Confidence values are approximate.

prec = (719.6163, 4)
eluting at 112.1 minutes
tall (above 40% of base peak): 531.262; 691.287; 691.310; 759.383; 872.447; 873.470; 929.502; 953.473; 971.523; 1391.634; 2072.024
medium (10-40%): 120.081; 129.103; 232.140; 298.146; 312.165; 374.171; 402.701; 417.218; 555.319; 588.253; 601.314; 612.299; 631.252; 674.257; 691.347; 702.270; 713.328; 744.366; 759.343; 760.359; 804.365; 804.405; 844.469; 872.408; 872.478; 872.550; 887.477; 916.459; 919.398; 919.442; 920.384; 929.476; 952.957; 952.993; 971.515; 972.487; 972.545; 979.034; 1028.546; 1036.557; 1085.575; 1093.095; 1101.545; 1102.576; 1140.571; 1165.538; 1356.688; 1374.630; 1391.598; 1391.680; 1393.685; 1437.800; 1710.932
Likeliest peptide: KPDVDGFLVGGASLKPEFVDIC[Carbamidomethyl]NANRG
Confidence: 99%
Runners-up: none
Modified residues: carbamidomethylation on C22
Molecular formula: C126H199N35O40S
Calculated mass: 2874.4334 Da
Matched intensity: 47%
Bonds covered: 16 of 26
Observed mass: 2874.436 Da
Residues whose order the peaks leave open: P2-G6, F7-L8, A12-L14, P16-E17, A24-N25, R26-G27
Fragment assignments: 120.081: Imm-F, 232.140: y2, 298.146: b6-NH3 2+, 374.171: internal PEF, 402.701: y7 2+, 417.218: y4, 531.262: y5, 612.299: b6, 674.257: y6-NH3, 691.287: y6, 760.359: y13 2+, 804.365: y7, 872.447: b8, 916.459: y26 3+, 919.398: y8, 929.502: b18 2+, 952.957: y18 2+, 971.523: b9, 979.034: b19 2+, 1028.546: b10, 1036.557: b20 2+, 1085.575: b11, 1093.095: b21 2+, 1165.538: y10, 1374.630: y12-NH3, 1391.634: y12, 1391.680: b26-H2O 2+, 1710.932: b17

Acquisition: Source species: Fasciola hepatica. Protein cleavage by trypsin.